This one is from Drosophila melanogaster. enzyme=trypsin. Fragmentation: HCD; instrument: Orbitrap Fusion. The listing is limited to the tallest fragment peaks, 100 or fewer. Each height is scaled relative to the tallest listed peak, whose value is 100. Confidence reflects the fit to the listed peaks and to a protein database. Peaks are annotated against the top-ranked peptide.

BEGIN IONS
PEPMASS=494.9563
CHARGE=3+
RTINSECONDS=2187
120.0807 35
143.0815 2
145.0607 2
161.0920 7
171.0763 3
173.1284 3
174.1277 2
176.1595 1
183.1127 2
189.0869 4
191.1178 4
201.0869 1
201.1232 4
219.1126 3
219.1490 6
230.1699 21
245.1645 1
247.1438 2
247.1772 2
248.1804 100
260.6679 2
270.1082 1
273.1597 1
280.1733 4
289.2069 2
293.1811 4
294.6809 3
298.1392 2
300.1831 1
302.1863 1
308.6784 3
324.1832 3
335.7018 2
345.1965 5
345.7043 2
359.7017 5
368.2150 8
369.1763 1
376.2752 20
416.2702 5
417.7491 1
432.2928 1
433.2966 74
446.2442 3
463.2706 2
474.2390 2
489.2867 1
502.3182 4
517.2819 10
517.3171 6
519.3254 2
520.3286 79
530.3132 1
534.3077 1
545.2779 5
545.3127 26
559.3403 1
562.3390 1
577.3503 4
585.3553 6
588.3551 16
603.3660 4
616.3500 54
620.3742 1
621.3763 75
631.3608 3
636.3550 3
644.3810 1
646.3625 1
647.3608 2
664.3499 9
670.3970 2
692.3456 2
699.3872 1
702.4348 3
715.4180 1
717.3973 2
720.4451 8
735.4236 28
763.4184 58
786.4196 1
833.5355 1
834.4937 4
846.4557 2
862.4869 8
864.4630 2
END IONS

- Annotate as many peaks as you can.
  376.2752 = y1, 433.2966 = y2, 520.3286 = y3, 260.6679 = y3^2, 621.3763 = y4, 720.4451 = y5, 416.2702 = b2, 545.3127 = b3, 616.3500 = b4, 763.4184 = b5, 862.4869 = b6, 502.3182 = y3-H2O, 603.3660 = y4-H2O, 302.1863 = y4-H2O^2, 702.4348 = y5-H2O, 517.3171 = a3, 588.3551 = a4, 735.4236 = a5, 834.4937 = a6, 145.0607 = int(SG), 161.0920 = int(TS-CO), 171.0763 = int(TS-H2O), 173.1284 = int(VT-CO), 183.1127 = int(VT-H2O), 189.0869 = int(TS), 191.1178 = int(AF-CO), 201.0869 = int(EA), 201.1232 = int(VT), 219.1126 = int(AF), 219.1490 = int(FV-CO), 247.1438 = int(FV), 120.0807 = immonium F, 230.1699 = cleaved tag

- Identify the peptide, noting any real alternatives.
  1. [TMT6plex]-VSEAFVTSGK[TMT6plex], very strong, 99%

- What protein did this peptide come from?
  Glycerol-3-phosphate dehydrogenase [NAD(+)], cytoplasmic (Gpdh1, P13706), residues 274 to 283 (other genes whose proteins hold it: 1).